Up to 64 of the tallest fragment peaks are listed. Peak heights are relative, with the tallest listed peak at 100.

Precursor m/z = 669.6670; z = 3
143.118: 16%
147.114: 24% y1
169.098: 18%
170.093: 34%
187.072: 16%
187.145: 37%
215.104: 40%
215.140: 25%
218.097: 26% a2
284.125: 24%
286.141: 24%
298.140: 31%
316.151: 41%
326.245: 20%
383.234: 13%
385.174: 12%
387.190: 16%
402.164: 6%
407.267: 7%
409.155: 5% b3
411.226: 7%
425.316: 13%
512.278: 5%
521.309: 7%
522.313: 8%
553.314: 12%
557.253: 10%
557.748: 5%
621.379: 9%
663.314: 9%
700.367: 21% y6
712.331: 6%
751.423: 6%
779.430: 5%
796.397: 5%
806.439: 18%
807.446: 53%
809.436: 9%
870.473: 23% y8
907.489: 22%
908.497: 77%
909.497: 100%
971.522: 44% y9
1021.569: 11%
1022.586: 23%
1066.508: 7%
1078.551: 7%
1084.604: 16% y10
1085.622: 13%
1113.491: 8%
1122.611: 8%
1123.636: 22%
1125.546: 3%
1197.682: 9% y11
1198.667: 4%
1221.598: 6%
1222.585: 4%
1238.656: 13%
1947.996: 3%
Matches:
1) NMYSANELITGITSDHLK | very likely
Molecular formula: C86H139N23O30S
Monoisotopic mass: 2005.9779 Da
Cleavages seen: 7 of 17
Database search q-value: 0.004
Protein match: BAP29/BAP31 transmembrane domain-containing protein (PF3D7_1248300, A0A144A4T5)
Residues: 73-90
Taxon: Plasmodium falciparum
Precursor neutral mass: 2005.979 Da
Order taken from the database: N1-Y3, S4-E7, G11-I12, T13-L17
Likely interfering peptide: VDTLTGEVNFLK (2+), giving 215.104 is b2, 316.151 is b3, 407.267 is y3, 521.309 is y4, 806.439 is y7, 907.489 is y8

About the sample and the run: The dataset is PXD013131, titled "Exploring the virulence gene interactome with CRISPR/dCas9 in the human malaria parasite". This one is from Plasmodium falciparum 3D7. Conditions of this sample: strain: 3D7. The proteins underwent trypsin digestion. Acquired on Q Exactive HF-X with HCD.